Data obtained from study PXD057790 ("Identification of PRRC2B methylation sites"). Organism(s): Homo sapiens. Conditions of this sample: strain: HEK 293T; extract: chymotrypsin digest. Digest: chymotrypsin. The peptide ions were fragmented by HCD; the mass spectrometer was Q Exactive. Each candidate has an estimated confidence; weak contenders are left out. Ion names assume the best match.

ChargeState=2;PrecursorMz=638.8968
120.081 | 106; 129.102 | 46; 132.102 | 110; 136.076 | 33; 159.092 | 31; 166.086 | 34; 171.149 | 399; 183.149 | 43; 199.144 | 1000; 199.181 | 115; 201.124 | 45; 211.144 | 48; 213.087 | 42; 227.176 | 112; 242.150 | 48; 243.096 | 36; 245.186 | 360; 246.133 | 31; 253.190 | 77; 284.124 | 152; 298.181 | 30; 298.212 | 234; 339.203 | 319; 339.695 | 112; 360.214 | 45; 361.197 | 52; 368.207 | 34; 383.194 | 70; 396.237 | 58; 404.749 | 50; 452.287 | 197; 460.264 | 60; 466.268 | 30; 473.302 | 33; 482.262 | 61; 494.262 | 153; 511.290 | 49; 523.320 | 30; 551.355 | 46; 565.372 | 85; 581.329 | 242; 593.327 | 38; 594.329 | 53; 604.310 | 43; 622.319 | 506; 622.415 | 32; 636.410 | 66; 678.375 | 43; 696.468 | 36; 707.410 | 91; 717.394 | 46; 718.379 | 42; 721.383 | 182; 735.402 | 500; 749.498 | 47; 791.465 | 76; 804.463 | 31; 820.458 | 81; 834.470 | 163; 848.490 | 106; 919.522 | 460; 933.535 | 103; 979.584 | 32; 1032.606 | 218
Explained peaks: 132.102 y(1), 245.186 y(2), 696.468 y(6), 979.584 y(9), 199.144 b(2), 298.212 b(3), 581.329 b(6), 678.375 b(7), 791.465 b(8), 919.522 b(9), 1032.606 b(10), 227.176 y(2)-H2O, 171.149 a(2), 183.149 internal PL-CO, 211.144 internal PL, 213.087 internal PD, 242.150 internal LQ, 284.124 internal PDA, 339.203 internal PLQ, 383.194 internal VPDA, 452.287 internal PLQI, 494.262 internal PDAPL, 565.372 internal PLQII, 622.319 internal PDAPLQ
Best hit: VVVPDAPLQIIL - firm
Modifications: none
Bonds covered: 8 of 11
Protein match: Nonsense-mediated mRNA decay factor SMG8 (SMG8, Q8ND04)
Position in protein: 912-923
Taxon: Homo sapiens
Observed mass: 1275.779 Da